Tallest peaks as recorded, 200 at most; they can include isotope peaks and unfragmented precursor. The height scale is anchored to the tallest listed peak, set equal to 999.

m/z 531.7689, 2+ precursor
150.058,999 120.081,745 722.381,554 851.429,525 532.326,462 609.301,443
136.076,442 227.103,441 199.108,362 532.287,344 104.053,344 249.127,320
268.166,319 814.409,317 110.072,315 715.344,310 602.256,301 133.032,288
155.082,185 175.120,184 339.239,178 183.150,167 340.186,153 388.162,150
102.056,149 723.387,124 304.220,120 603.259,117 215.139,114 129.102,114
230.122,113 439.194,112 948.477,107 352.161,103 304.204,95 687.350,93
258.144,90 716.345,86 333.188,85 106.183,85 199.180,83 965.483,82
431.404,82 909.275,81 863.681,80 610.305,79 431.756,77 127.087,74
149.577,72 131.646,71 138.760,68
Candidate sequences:
#1 YSHVDLVVM | secure
Molecular formula: C48H75N11O14S | Calculated mass: 1061.5216 Da | Precursor mass error: +1.6 ppm | Explained intensity: 35% | Bonds covered: 5 of 8 | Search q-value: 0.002 | Protein: Serine--tRNA ligase, cytoplasmic (SARS1, P49591) | Location: 168-176 | Protein's organism: Homo sapiens | Specificity: one end was not made by the enzyme
Peak labels:
150.058 → y1+
249.127 → y2+
388.162 → b3+
602.256 → b5+
715.344 → b6+
814.409 → b7+
687.350 → a6+
352.161 → int. HVD
439.194 → int. SHVD
104.053 → Imm-M
110.072 → Imm-H
136.076 → Imm-Y
603.259 → b5+ iso1
716.345 → b6+ iso1

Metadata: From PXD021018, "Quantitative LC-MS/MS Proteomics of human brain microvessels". Sampled organism(s): Homo sapiens. Recorded for this sample: material: brain microvessels; extract: tryptic peptides (FASP). The enzyme used for digestion was trypsin. The spectra come from Q Exactive HF, and fragmentation was by HCD.